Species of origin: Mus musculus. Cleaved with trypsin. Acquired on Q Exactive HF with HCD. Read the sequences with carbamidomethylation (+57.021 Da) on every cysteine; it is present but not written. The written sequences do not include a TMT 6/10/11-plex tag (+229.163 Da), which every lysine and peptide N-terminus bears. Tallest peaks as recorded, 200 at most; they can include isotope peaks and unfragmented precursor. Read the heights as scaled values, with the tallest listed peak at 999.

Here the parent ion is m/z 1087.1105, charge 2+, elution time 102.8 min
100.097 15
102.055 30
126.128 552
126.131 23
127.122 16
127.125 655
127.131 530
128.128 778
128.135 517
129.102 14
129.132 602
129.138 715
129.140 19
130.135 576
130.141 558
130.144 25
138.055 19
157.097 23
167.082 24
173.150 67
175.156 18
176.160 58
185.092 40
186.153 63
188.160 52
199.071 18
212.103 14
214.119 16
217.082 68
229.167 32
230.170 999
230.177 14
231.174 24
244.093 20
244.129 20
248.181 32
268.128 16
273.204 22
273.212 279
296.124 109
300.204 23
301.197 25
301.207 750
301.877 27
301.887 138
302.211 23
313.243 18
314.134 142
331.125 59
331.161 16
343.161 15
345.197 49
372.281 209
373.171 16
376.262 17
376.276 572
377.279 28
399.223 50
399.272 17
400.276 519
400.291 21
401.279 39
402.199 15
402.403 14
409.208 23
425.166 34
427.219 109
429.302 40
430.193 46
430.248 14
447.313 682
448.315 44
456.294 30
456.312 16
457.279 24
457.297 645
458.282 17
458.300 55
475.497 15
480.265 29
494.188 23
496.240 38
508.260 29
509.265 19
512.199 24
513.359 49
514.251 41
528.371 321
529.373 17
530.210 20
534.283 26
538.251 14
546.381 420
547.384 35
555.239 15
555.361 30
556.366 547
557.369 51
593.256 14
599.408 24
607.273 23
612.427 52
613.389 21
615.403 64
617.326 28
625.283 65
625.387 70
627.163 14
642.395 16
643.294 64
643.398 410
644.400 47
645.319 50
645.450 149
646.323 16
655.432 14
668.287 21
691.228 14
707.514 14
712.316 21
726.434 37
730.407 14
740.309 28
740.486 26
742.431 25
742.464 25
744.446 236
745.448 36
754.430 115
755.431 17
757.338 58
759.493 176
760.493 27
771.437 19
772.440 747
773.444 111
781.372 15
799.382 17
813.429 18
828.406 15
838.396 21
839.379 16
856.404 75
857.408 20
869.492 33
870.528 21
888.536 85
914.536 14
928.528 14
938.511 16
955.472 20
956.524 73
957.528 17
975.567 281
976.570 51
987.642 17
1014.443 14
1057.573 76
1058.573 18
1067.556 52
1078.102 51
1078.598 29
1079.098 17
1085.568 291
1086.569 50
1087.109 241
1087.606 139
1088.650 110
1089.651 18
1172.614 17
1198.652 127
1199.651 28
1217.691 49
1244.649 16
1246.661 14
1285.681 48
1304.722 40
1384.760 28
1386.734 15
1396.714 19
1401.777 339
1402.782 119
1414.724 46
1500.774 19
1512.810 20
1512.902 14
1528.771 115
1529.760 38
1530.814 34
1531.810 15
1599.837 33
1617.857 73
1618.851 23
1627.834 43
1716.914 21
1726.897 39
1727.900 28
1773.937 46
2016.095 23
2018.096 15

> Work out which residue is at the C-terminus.
Lysine, symbol K.

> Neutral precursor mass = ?
Subtract 1.00728 from the m/z and multiply the result by 2: 2172.206 Da.

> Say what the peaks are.
y1 +K at 376.28; y2 +A at 447.31; y3 +V at 546.38; y4 +V at 645.45; y5 +N at 759.49; y6 +E at 888.54; y7 +S at 975.57; y9 +EI at 1217.69; y10 +S at 1304.72; y11 +P at 1401.78; y12 +E at 1530.81; y13 +S at 1617.86; y14 +V at 1716.91; y15 +G at 1773.94; b1 +A at 301.21; b2 +V at 400.28; b3 +G at 457.30; b4 +V at 556.37; b5 +S at 643.40; b6 +E at 772.44; b7 +P at 869.49; b8 +S at 956.52; b10 +EI at 1198.65; b11 +S at 1285.68; b12 +E at 1414.72; b13 +N at 1528.77; b14 +V at 1627.83; b15 +V at 1726.90; y3-H2O at 528.37; y5-NH3 at 742.46; y6-H2O at 870.53; y11-NH3 at 1384.76; y12-H2O at 1512.81; y13-H2O at 1599.84; b5-H2O at 625.39; b6-H2O at 754.43; b8-H2O at 938.51; b9-H2O at 1067.56; b12-H2O at 1396.71; a1 at 273.21; a2 at 372.28; a3 at 429.30; a5 at 615.40; a6 at 744.45; a8 at 928.53; a12 at 1386.73; a13 at 1500.77; p-H2O^2 at 1078.10; p^2 at 1087.11; internal VG-CO at 129.10; internal VG at 157.10; internal PS-H2O at 167.08; internal PS at 185.09; internal SE-H2O at 199.07; internal NV at 214.12; internal SE at 217.08; internal EN at 244.09; internal GVS at 244.13; internal SEP-H2O at 296.12; internal SEP at 314.13; internal SEN at 331.13; internal ENV at 343.16; internal GVSE at 373.17; internal PSEI at 427.22; internal SENV at 430.19; internal PSEIS at 514.25; internal PSEISE at 643.29; imm. E at 102.06; cleaved tag at 230.17; reporter ion at 126.13; reporter ion at 126.13; reporter ion at 127.12; reporter ion at 127.13; reporter ion at 127.13; reporter ion at 128.13; reporter ion at 128.14; reporter ion at 129.13; reporter ion at 129.14; reporter ion at 129.14; reporter ion at 130.14; reporter ion at 130.14; reporter ion at 130.14; cleaved tag iso1 at 231.17; b1 iso1 at 302.21; y1 iso1 at 377.28; b2 iso1 at 401.28; y2 iso1 at 448.32; b3 iso1 at 458.30; y3-H2O iso1 at 529.37; y3 iso1 at 547.38; b4 iso1 at 557.37; b5 iso1 at 644.40; a6 iso1 at 745.45; b6-H2O iso1 at 755.43; y5 iso1 at 760.49; b6 iso1 at 773.44; b8 iso1 at 957.53; y7 iso1 at 976.57; p-H2O^2 iso1 at 1078.60; p-H2O^2 iso2 at 1079.10; p^2 iso1 at 1087.61; b10 iso1 at 1199.65; y11 iso1 at 1402.78; y12 iso1 at 1531.81; y13 iso1 at 1618.85; b15 iso1 at 1727.90

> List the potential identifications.
AVGVSEPSEISENVVAK, probability 99%